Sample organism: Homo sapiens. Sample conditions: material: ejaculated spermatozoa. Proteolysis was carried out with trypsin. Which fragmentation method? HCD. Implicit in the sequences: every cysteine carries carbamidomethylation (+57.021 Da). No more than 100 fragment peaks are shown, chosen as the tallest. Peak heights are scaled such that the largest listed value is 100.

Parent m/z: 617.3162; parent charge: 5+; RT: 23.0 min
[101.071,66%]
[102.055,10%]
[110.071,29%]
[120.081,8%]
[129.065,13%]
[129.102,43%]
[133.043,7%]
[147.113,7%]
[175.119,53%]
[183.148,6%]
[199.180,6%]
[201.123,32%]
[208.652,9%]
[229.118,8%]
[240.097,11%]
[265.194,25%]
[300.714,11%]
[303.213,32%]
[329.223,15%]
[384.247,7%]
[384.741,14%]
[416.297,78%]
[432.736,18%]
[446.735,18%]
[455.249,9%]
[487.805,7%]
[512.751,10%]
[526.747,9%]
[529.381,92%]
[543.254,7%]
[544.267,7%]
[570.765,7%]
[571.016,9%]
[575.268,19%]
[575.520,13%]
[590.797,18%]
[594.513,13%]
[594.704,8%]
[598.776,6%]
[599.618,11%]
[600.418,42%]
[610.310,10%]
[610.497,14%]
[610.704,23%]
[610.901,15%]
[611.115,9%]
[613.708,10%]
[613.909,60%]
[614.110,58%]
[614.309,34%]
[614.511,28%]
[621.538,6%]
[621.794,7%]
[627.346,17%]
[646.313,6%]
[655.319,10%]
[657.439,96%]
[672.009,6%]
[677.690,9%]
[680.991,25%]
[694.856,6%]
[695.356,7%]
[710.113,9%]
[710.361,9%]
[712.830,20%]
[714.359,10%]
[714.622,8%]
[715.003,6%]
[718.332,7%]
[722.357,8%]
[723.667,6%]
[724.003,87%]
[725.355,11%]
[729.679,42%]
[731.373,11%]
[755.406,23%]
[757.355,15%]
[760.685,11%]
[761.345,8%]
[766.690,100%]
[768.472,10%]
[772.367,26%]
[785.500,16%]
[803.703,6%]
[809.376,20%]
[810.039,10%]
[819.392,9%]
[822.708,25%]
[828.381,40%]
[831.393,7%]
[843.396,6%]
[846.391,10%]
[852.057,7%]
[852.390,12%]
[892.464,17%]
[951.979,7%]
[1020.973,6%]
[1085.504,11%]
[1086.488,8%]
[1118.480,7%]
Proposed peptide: DLLREQHCKEDSERLMEQQGALLKR
Chance of being right: 0.99
Lower-ranked matches: none
PTMs: only the fixed ones
Error: -0.1 ppm
Backbone bonds with an ion: 18 of 24
From protein: Outer dense fiber protein 2 (ODF2, Q5BJF6)
Location: 272-296
Species: Homo sapiens
Observed mass: 3081.545 Da
Order taken from the database: D1-L2, L3-E5, S12-R14, L15-M16
Ion assignments:
| m/z | ion |
|---|---|
| 101.071 | imm Q |
| 102.055 | imm E |
| 110.071 | imm H |
| 129.065 | internal GA |
| 133.043 | imm C(cam) |
| 175.119 | y1 |
| 201.123 | a2 |
| 208.652 | y3²⁺ |
| 229.118 | b2 |
| 265.194 | y4²⁺ |
| 300.714 | y5²⁺ |
| 303.213 | y2 |
| 329.223 | y6²⁺ |
| 384.741 | y7-NH3²⁺ |
| 416.297 | y3 |
| 446.735 | b7²⁺ |
| 526.747 | b8²⁺ |
| 529.381 | y4 |
| 590.797 | b9²⁺ |
| 599.618 | b14³⁺ |
| 600.418 | y5 |
| 613.708 | precursor-H2O⁵⁺ |
| 613.909 | precursor-NH3⁵⁺ |
| 614.110 | precursor-NH3⁵⁺ M+1 |
| 614.309 | precursor-NH3⁵⁺ M+2 |
| 614.511 | precursor-NH3⁵⁺ M+3 |
| 627.346 | b5 |
| 646.313 | b10-H2O²⁺ |
| 655.319 | b10²⁺ |
| 657.439 | y6 |
| 677.690 | y17³⁺ |
| 680.991 | b16³⁺ |
| 712.830 | b11²⁺ |
| 724.003 | b17³⁺ |
| 755.406 | b6 |
| 766.690 | b18³⁺ |
| 768.472 | y7-NH3 |
| 785.500 | y7 |
| 809.376 | b19³⁺ |
| 828.381 | b20³⁺ |
| 852.057 | b21³⁺ |
| 852.390 | b21³⁺ M+1 |
| 892.464 | b7 |
| 951.979 | y16²⁺ |
| 1020.973 | b16²⁺ |
| 1085.504 | b17²⁺ |